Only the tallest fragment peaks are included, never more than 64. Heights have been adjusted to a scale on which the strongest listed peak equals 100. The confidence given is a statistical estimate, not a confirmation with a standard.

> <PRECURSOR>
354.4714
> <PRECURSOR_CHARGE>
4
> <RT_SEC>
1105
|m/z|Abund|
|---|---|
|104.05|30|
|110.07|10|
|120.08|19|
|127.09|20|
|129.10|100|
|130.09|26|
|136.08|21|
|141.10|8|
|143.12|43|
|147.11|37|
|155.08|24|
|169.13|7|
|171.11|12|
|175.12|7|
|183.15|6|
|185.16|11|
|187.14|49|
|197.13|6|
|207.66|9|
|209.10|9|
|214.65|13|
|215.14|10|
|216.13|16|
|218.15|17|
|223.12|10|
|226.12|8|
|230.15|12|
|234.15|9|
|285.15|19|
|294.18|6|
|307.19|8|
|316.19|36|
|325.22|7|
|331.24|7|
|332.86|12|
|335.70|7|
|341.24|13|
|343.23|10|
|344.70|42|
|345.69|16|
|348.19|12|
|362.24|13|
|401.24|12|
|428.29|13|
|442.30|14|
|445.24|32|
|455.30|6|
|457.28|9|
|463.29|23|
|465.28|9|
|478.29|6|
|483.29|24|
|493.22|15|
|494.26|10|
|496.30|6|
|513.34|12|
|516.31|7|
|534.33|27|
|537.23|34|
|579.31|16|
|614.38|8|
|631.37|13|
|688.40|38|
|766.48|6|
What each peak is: 147.11 = y1 +K; 362.24 = y3 +SK; 463.29 = y4 +T; 534.33 = y5 +A; 631.37 = y6 +P; 316.19 = y6^2; 688.40 = y7 +G; 344.70 = y7^2; 401.24 = y8^2 +L; 230.15 = b2 +TK; 343.23 = b3 +I; 442.30 = b4 +V; 513.34 = b5 +A; 614.38 = b6 +T; 129.10 = y1-H2O; 130.09 = y1-NH3; 516.31 = y5-H2O; 307.19 = y6-H2O^2; 335.70 = y7-H2O^2; 478.29 = y10-H2O^2; 325.22 = b3-H2O; 766.48 = b8-H2O; 226.12 = internal GPA
Proposed peptide: TKIVATLGPATSKK (confident)
Elemental formula: C63H115N17O19 | Error: +0.7 ppm | Measured neutral mass: 1413.856 Da

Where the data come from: Organism(s): Maribacter sp. MAR_2009_72. Sample details: strain: MAR_2009_72 (DSM 29384); material: cells; medium: HaHa_100V with 0.3 g/L casamino acids; treatment: galactose; dose: 2 g/L; time: harvest at OD600 0.25. Proteins were subjected to digestion with trypsin. Acquired on Q Exactive HF with HCD.